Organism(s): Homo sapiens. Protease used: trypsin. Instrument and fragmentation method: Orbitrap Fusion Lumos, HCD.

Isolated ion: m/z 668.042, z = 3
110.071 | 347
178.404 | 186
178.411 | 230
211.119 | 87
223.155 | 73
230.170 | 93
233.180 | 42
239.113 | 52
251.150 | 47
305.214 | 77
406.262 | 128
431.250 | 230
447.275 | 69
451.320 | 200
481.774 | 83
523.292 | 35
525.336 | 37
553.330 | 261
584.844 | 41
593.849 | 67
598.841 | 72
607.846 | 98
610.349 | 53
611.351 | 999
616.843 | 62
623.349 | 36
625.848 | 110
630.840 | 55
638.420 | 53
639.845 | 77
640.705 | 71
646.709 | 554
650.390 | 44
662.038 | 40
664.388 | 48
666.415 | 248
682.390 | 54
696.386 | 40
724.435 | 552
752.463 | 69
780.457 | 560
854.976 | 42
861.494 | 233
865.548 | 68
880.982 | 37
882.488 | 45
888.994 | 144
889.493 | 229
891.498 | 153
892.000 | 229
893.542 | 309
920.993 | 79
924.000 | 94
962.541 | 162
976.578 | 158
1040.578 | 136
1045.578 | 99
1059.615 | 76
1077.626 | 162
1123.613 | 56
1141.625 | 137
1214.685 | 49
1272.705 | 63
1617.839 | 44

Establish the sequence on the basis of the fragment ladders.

Neutral mass 2001.104 Da (precursor m/z 668.042, 3+).

From the C-terminus, the y series, with water plus one proton (19.018) as its origin:
y1 451.320: +432.302 = K(+304.21)
y2 611.351: +160.031 = C(+57.02)
y3 724.435: +113.084 = L/I
y4 861.494: +137.059 = H
y5 962.541: +101.047 = T
From the final y ion to the whole peptide (MH+): 1039.57 = a gap, not read here

b-ion series, N-terminus onward, starting at 1.007 (a proton):
b1 406.262: +405.255 = T with the terminal +304.21
b2 553.330: +147.068 = F
b3 666.415: +113.085 = L/I
b4 780.457: +114.042 = N
b5 893.542: +113.085 = L/I
b6 1040.578: +147.036 = M(+15.99)
b7 1141.625: +101.047 = T

The spectrum matches (tmtpro)-TFINLM(ox)THIC(cam)K(tmtpro), whose calculated mass is 2001.104 Da. Caveat: nothing in these steps tells L from I.

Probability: 99%
Fragment ions: y2 = 611.35 | b4 = 780.46 | p-CH4SO³⁺ = 646.71 | y3 = 724.44 | imm H = 110.07 | b5 = 893.54 | b2 = 553.33 | b3 = 666.42 | y4 = 861.49 | y4²⁺ = 431.25 | y1 = 451.32 | b7-CH4SO = 1077.63 | y5 = 962.54 | b6-CH4SO = 976.58 | b7 = 1141.63 | b6 = 1040.58 | b1 = 406.26 | y6-CH4SO = 1045.58 | int. TH-CO = 211.12 | y5²⁺ = 481.77 | cleaved tag = 305.21 | b8²⁺ = 639.85 | int. HI-CO = 223.16 | a4 = 752.46 | a5 = 865.55 | y8-CH4SO = 1272.71 | b7-H2O = 1123.61 | b8-H2O²⁺ = 630.84 | a3 = 638.42 | int. TH = 239.11 | b8-CH4SO = 1214.69 | int. HI = 251.15 | b9²⁺ = 696.39 | p-H2O³⁺ = 662.04 | a2 = 525.34